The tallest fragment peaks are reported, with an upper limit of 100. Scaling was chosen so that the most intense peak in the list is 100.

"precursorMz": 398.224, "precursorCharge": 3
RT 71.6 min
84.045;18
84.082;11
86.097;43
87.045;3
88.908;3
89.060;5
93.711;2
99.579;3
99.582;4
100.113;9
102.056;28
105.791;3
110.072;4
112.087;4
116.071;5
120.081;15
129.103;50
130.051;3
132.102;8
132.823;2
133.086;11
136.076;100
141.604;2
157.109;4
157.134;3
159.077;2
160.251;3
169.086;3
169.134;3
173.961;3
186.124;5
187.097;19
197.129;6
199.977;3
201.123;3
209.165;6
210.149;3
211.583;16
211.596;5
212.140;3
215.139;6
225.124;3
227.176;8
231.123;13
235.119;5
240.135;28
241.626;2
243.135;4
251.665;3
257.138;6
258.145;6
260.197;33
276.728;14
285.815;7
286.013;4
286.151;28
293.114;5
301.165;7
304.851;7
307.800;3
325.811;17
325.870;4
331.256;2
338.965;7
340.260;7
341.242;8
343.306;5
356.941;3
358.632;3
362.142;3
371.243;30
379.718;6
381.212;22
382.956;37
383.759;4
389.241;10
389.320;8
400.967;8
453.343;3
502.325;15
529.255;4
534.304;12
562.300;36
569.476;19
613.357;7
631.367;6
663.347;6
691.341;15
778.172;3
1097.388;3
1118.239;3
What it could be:
* REIYELEKL, probability 99%
Modifications: none | Elemental formula: C54H89N13O17 | Monoisotopic mass: 1191.6499 Da | Bond coverage: 6 of 8 | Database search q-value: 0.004 | Taxon: Homo sapiens | Residues whose order the peaks leave open: R1-E2, I3-Y4
Labelled peaks:
E-H2O immonium	84.045
K-NH3 immonium	84.082
L/I immonium	86.097
E immonium	102.056
R-NH3 immonium	112.087
y1+	132.102
Y immonium	136.076
y4++	251.665
y2+	260.197
b2+	286.151
a3+	371.243
y3+	389.241
y4+	502.325
a4+	534.304
b4+	562.300
y5-H2O+	613.357
y5+	631.367
a5+	663.347
b5+	691.341

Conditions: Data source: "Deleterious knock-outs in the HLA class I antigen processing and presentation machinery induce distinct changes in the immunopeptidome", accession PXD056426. The sample was sourced from Homo sapiens. Conditions of this sample: strain: HAP1; material: cultured cells; extract: HLA class I immunopeptides (W6/32 immunoprecipitation). Measurement was carried out with no protease digestion. Instrument and fragmentation method: Q Exactive HF, HCD.